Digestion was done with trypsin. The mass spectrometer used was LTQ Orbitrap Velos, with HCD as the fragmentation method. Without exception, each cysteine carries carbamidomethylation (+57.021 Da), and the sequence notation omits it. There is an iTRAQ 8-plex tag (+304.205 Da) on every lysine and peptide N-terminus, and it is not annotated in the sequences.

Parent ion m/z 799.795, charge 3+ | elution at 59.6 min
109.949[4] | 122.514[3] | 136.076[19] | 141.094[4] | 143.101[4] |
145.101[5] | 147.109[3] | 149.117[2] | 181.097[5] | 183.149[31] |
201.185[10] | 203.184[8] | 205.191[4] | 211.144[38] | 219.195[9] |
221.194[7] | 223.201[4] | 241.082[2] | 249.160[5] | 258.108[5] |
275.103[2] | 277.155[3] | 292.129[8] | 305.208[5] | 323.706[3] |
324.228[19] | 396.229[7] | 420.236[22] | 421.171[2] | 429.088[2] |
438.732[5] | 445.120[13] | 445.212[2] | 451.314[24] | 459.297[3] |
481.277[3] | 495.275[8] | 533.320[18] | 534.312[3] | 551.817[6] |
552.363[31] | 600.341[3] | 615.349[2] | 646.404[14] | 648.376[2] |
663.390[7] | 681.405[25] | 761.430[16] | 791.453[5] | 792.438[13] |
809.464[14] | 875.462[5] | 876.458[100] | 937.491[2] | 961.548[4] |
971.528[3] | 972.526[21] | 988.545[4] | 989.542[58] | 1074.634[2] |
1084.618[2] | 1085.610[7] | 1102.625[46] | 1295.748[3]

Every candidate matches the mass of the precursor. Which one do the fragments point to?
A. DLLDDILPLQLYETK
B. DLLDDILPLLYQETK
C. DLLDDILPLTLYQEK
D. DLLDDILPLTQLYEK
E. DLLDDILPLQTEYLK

Answer: B
Looking at matched b and y ions, we get 13 for A, 15 for B, 11 for C, 11 for D and 11 for E.

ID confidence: 0.99
Ions assigned:
451.31 y1
552.36 y2
681.41 y3
809.46 y4
972.53 y5
1085.61 y6
1295.75 y8
648.38 y8^2
420.24 b1
533.32 b2
646.40 b3
761.43 b4
876.46 b5
989.54 b6
1102.63 b7
663.39 y3-H2O
791.45 y4-H2O
792.44 y4-NH3
396.23 y4-H2O^2
971.53 b6-H2O
1084.62 b7-H2O
961.55 a6
1074.63 a7
183.15 int. LP-CO
211.14 int. LP
249.16 int. LY-CO
258.11 int. QE
277.16 int. LY
292.13 int. YQ
324.23 int. ILP
421.17 int. YQE
615.35 int. PLLYQ
136.08 imm. Y
305.21 cleaved tag